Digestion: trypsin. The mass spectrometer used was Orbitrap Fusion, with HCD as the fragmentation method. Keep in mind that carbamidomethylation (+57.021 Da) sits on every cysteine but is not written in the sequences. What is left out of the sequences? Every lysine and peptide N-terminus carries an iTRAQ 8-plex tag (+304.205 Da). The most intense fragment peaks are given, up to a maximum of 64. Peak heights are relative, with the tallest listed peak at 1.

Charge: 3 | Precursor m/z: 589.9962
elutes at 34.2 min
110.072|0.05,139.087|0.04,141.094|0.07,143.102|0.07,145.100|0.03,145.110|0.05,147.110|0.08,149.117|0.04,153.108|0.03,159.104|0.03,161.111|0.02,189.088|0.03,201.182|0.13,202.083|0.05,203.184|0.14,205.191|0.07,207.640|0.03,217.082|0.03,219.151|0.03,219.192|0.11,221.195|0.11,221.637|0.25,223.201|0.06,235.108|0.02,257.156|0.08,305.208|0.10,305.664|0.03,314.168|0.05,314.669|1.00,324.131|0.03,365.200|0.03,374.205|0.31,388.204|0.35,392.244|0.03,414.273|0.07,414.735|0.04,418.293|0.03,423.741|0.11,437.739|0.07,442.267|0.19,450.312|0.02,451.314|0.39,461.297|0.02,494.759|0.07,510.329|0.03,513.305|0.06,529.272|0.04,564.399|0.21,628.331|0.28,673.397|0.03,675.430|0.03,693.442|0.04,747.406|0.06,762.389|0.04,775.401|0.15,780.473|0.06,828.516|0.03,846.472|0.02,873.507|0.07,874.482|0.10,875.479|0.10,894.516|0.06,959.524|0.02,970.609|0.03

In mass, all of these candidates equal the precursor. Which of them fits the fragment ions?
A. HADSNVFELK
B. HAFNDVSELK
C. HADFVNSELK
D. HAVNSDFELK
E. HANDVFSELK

C
Tally of matched b and y ions: 9 for A, 9 for B, 15 for C, 7 for D and 9 for E.

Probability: 0.99
Fragment annotation:
451.314: y1
564.399: y2
693.442: y3
780.473: y4
894.516: y5
442.267: b1
221.637: b1(2+)
513.305: b2
257.156: b2(2+)
628.331: b3
314.669: b3(2+)
775.401: b4
388.204: b4(2+)
437.739: b5(2+)
494.759: b6(2+)
675.430: y3-18
305.664: b3-18(2+)
529.272: b7-18(2+)
414.273: a1
747.406: a4
189.088: internal-SE-28
202.083: internal-NS
217.082: internal-SE
110.072: imm H